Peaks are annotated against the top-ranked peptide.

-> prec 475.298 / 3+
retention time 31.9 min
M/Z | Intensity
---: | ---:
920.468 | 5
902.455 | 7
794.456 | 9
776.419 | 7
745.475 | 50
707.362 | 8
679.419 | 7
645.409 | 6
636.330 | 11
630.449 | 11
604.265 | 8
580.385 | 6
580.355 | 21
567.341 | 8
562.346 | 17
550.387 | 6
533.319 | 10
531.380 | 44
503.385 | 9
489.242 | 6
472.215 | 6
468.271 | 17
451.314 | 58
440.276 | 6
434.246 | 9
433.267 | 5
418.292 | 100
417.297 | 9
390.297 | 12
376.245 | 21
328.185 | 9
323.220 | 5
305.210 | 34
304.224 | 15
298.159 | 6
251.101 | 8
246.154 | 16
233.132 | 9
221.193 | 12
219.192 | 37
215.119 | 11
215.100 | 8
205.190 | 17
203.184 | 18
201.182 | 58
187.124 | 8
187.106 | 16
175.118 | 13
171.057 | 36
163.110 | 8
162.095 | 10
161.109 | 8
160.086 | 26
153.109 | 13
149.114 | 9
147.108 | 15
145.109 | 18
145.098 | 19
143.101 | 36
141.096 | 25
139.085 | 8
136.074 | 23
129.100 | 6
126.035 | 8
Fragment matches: 451.314 y1 | 580.355 y2 | 679.419 y3 | 794.456 y4 | 418.292 b1 | 531.380 b2 | 630.449 b3 | 745.475 b4 | 562.346 y2-H2O | 390.297 a1 | 503.385 a2 | 328.185 int(LVD) | 305.210 tag ion
Top hit: (itraq8)-ILVDVEK(itraq8) (0.99)
Molecular formula: C51[13C]14H114N14[15N]2O18
Theoretical neutral mass: 1422.8907 Da
Bond coverage: 6 of 6
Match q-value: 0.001
Neutral mass: 1422.872 Da
Residues the ladder does not order: none

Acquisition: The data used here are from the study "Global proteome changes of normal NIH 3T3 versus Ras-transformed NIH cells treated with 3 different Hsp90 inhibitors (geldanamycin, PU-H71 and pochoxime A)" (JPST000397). Species sampled: Mus musculus. Peptides were generated by digestion with trypsin. Instrument of acquisition: TripleTOF 5600.